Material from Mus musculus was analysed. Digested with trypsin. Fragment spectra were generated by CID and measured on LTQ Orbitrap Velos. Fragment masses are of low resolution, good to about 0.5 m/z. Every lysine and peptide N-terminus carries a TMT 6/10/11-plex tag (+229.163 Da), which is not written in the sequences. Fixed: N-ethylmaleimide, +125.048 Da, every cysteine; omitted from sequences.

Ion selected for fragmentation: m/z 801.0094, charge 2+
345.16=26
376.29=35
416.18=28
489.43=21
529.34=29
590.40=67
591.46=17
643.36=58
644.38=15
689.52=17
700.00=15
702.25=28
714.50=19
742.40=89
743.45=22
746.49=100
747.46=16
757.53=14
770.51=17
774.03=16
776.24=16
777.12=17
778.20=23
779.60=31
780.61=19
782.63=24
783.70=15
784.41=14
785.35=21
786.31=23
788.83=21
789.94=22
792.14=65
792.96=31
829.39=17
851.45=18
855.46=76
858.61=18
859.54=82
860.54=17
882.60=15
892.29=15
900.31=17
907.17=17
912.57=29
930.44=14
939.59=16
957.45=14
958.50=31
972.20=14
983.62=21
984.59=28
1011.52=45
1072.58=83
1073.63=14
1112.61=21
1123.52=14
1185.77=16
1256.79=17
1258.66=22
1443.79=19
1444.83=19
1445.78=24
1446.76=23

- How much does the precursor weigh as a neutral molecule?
  It is 1600.004 Da, since (m/z − 1.00728) × 2 gives that value.

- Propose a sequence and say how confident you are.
  1. DAINVIGVTLK, very high

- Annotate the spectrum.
  b1 = 345.16 | y1 = 376.29 | b2 = 416.18 | y2 = 489.43 | b3 = 529.34 | y3 = 590.40 | y3 iso1 = 591.46 | b4 = 643.36 | b4 iso1 = 644.38 | y4 = 689.52 | b5 = 742.40 | b5 iso1 = 743.45 | y5 = 746.49 | y5 iso1 = 747.46 | p-H2O 2+ = 792.14 | b6 = 855.46 | y6 = 859.54 | y6 iso1 = 860.54 | b7 = 912.57 | y7 = 958.50 | a8 = 983.62 | b8 = 1011.52 | y8 = 1072.58 | y8 iso1 = 1073.63 | b9 = 1112.61 | y9 = 1185.77 | y10 = 1256.79

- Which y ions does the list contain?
  y1, y2, y3, y4, y5, y6, y7, y8, y9 and y10.

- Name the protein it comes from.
  Ral GTPase-activating protein subunit alpha-2 (Ralgapa2, A3KGS3), residues 1183 to 1193.

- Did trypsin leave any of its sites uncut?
  Missed cleavages: none.

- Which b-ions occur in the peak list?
  b1, b2, b3, b4, b5, b6, b7, b8 and b9.